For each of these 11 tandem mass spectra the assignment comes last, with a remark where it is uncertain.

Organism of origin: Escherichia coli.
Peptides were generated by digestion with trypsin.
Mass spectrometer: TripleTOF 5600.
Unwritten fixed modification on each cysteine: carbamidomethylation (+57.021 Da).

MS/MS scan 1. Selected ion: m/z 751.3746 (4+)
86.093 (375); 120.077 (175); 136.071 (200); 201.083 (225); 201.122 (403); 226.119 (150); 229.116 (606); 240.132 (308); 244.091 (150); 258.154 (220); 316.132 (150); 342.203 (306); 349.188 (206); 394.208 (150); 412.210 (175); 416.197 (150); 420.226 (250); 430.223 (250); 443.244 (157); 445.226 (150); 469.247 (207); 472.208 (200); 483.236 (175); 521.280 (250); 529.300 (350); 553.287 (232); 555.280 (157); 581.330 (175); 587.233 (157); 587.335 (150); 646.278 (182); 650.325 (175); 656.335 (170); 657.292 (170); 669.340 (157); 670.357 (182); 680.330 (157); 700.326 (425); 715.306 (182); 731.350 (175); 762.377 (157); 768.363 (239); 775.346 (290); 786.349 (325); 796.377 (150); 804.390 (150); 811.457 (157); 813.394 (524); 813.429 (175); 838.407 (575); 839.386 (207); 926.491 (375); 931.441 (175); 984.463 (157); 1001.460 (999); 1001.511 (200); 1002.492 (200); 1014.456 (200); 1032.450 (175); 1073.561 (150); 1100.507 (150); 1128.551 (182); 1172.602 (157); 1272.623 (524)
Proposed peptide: DLLTQCEATIASAVSAVTAVYSTETAMAK (prob. 90%)
Molecular formula: C127H212N32O47S2; Calculated mass: 3001.4624 Da; Bonds covered: 13 of 28; Precursor neutral mass: 3001.469 Da
Ion assignments: 349.188 -> y3 +MAK | 420.226 -> y4 +A | 521.280 -> y5 +T | 650.325 -> y6 +E | 838.407 -> y8 +ST | 1001.460 -> y9 +Y | 1100.507 -> y10 +V | 1272.623 -> y12 +TA | 229.116 -> b2 +DL | 342.203 -> b3 +L | 443.244 -> b4 +T | 731.350 -> b6 +QC | 1032.450 -> b9 +EAT | 553.287 -> b5-H2O | 1014.456 -> b9-H2O | 201.122 -> a2

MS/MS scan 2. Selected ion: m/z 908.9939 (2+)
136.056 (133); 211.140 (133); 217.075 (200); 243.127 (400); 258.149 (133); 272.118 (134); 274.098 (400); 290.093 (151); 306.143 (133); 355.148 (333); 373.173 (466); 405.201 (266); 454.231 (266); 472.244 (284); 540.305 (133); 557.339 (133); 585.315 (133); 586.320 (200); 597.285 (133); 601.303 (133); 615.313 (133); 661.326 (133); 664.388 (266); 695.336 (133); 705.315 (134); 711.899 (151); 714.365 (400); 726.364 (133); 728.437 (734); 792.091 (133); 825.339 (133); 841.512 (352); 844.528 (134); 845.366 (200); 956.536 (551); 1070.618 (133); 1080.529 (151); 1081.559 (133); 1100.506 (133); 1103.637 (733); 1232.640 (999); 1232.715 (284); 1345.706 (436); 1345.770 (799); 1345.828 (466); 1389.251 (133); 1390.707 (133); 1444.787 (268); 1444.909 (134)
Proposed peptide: VGDTVIEFDLPLLEEK (prob. 90%)
Molecular formula: C83H133N17O28; Calculated mass: 1815.9506 Da; Bonds covered: 7 of 15; Precursor neutral mass: 1815.973 Da
Ion assignments: 405.201 -> y3 +EEK | 841.512 -> y7 | 956.536 -> y8 +D | 1232.640 -> y10 +EF | 1345.706 -> y11 +I | 1444.787 -> y12 +V | 373.173 -> b4 | 472.244 -> b5 +V | 585.315 -> b6 +I | 714.365 -> b7 +E | 258.149 -> y2-H2O | 454.231 -> b5-H2O

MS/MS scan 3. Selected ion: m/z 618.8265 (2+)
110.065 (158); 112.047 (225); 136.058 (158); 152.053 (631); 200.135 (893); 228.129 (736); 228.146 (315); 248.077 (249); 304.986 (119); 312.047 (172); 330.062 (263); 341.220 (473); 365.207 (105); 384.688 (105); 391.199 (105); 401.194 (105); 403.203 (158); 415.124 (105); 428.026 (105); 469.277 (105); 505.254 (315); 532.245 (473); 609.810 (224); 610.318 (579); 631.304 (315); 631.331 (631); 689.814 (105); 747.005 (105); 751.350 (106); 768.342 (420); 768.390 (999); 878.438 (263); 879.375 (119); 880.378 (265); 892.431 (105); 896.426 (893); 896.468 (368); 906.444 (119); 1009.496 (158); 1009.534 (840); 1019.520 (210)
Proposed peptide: NIIQHVENNR (prob. 99%)
Molecular formula: C51H85N19O17; Calculated mass: 1235.6371 Da; Bonds covered: 6 of 9; Precursor neutral mass: 1235.638 Da
Ion assignments: 403.203 -> y3 +NNR | 532.245 -> y4 +E | 631.304 -> y5 +V | 768.390 -> y6 +H | 384.688 -> y6^2+ | 896.426 -> y7 +Q | 1009.534 -> y8 +I | 505.254 -> y8^2+ | 341.220 -> b3 +NII | 469.277 -> b4 +Q | 751.350 -> y6-NH3 | 878.438 -> y7-H2O | 609.810 -> precursor-H2O^2+ | 610.318 -> precursor-NH3^2+

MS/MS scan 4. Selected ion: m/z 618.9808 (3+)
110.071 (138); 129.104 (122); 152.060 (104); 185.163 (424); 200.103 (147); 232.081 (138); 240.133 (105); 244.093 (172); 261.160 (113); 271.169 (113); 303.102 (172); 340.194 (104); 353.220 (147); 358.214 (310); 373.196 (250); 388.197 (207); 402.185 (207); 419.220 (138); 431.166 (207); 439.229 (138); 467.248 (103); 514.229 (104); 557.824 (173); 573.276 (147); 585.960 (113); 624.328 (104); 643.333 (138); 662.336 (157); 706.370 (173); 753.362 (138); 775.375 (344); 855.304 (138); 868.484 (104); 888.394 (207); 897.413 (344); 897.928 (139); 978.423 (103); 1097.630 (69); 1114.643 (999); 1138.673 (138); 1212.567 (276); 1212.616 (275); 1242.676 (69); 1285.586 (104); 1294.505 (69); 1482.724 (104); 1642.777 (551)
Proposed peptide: VLCAAQPLS[Phospho]IQVHPNK (prob. 90%)
Molecular formula: C78H132N23O25PS; Calculated mass: 1853.9223 Da; Bonds covered: 5 of 15; Precursor neutral mass: 1853.921 Da
Ion assignments: 261.160 -> y2 +NK | 358.214 -> y3 +P | 706.370 -> y12^2+ | 373.196 -> b3 +VLC | 643.333 -> b6 +AAQ | 129.104 -> y1-H2O | 1114.643 -> y10-H3PO4 | 557.824 -> y10-H3PO4^2+ | 662.336 -> y11-NH3^2+ | 110.071 -> Imm-H

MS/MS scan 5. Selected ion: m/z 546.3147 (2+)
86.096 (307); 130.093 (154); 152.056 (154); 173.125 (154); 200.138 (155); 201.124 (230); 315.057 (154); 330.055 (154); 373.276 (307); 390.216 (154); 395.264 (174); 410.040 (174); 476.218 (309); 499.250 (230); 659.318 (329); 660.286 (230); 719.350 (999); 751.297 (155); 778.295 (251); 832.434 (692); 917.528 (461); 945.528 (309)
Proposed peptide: RYAGVGDIIK (prob. 55%)
Precursor neutral mass: 1090.615 Da
Ion assignments: 373.276 -> y3 +IIK | 719.350 -> b7 | 832.434 -> b8 +I | 945.528 -> b9 +I | 86.096 -> Imm-L/I

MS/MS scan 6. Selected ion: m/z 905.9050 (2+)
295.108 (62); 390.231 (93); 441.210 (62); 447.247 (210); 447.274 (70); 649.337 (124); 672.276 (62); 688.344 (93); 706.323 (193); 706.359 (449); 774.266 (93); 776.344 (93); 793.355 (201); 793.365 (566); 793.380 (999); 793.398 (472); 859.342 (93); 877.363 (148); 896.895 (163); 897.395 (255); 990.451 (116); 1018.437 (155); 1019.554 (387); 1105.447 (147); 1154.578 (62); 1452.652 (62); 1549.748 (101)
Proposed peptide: not identified
Precursor neutral mass: 1809.795 Da

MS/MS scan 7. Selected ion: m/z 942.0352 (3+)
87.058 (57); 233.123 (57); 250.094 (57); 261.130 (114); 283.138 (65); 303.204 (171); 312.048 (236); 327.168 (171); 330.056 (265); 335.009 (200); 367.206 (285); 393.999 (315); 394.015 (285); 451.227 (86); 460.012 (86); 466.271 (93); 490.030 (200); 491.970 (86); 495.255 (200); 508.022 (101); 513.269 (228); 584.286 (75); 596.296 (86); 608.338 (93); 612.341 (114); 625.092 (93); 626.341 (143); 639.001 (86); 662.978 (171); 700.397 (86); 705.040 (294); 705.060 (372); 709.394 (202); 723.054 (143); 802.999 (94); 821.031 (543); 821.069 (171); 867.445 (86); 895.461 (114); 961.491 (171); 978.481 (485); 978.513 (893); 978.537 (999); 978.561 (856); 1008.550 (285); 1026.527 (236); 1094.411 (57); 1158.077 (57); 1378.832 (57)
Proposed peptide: none found
Precursor neutral mass: 2823.084 Da

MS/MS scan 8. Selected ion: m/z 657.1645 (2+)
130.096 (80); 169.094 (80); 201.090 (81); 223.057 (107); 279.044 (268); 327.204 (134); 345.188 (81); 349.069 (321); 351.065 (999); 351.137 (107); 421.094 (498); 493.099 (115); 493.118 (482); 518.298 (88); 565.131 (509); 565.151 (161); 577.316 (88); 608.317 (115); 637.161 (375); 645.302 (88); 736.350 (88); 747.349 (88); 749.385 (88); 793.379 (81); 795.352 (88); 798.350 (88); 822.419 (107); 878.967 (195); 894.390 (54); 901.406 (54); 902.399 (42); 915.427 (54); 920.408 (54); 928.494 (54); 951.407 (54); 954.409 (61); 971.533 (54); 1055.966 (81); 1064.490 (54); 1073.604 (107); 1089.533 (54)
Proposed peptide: no peptide assigned
Precursor neutral mass: 1312.314 Da

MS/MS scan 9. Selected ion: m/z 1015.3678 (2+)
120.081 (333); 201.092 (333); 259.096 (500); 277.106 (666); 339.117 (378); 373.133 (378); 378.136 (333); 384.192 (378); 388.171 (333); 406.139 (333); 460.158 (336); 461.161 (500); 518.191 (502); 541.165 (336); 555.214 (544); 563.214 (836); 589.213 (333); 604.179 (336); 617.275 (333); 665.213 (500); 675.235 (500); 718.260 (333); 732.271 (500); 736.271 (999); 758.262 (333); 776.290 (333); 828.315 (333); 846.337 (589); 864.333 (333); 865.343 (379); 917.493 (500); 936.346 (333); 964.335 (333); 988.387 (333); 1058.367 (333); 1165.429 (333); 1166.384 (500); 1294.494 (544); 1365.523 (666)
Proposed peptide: no peptide assigned
Precursor neutral mass: 2028.721 Da

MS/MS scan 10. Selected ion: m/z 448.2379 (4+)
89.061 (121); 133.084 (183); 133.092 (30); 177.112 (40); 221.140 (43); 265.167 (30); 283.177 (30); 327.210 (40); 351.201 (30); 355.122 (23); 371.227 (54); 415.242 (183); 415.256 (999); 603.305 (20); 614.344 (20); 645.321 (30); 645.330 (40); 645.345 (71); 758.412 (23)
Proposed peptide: no confident match
Precursor neutral mass: 1788.922 Da

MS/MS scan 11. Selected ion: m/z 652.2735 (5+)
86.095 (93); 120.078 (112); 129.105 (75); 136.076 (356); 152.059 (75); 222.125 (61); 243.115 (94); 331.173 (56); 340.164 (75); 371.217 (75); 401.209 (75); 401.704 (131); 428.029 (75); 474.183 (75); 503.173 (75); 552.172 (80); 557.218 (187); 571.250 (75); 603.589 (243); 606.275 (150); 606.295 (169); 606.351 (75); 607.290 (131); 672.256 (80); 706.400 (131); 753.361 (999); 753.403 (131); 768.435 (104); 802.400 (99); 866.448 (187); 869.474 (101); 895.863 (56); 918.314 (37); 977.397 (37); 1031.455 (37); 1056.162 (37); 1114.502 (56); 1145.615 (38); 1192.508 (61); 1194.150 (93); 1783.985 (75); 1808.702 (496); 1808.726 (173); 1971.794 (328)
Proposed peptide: not identified
Precursor neutral mass: 3256.331 Da